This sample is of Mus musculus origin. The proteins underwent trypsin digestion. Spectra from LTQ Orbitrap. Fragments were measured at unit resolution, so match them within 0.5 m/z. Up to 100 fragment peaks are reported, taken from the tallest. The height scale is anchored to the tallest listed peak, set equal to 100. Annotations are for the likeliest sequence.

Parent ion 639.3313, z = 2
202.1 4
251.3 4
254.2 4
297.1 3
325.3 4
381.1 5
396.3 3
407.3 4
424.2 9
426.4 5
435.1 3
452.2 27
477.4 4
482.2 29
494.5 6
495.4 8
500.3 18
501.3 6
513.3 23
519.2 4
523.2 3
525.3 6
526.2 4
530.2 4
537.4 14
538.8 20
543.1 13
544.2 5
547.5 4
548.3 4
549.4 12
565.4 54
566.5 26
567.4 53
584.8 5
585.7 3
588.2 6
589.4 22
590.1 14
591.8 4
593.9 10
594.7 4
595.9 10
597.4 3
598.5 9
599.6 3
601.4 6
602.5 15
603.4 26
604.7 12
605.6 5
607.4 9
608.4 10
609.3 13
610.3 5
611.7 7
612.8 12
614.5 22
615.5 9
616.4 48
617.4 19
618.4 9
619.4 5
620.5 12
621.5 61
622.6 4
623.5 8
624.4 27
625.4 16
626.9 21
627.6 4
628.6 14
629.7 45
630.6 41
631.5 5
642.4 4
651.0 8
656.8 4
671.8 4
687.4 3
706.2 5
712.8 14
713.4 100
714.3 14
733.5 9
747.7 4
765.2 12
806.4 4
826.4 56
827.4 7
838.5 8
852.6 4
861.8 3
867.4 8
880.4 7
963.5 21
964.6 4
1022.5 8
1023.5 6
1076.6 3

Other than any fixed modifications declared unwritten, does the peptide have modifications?
Yes, the following: a heavy SILAC label on R12.

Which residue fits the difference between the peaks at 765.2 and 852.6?
The gap comes to 87.4. The residue that fits is serine (S), residue mass 87.0.

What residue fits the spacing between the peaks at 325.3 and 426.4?
It works out to 101.1, which fits threonine (T) (residue mass 101.0).

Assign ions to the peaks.
| m/z | ion |
|---|---|
| 325.3 | y3 |
| 426.4 | y4 |
| 513.3 | y5 |
| 642.4 | y6 |
| 713.4 | y7 |
| 826.4 | y8 |
| 963.5 | y9 |
| 482.2 | y9^2 |
| 1076.6 | y10 |
| 538.8 | y10^2 |
| 595.9 | y11^2 |
| 202.1 | b2 |
| 452.2 | b4 |
| 565.4 | b5 |
| 765.2 | b7 |
| 852.6 | b8 |
| 624.4 | y6-18 |
| 297.1 | b3-18 |
| 435.1 | b4-17 |
| 547.5 | b5-18 |
| 1022.5 | b10-18 |
| 424.2 | a4 |
| 537.4 | a5 |
| 566.5 | b5 isotope |
| 714.3 | y7 isotope |
| 827.4 | y8 isotope |
| 964.6 | y9 isotope |

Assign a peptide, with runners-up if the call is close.
SNLHIAESTSGR[Label:13C(6)]
Chance of being right: 0.99

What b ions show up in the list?
b2, b4, b5, b7 and b8.

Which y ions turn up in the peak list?
y3, y4, y5, y6, y7, y8, y9, y10 and y11.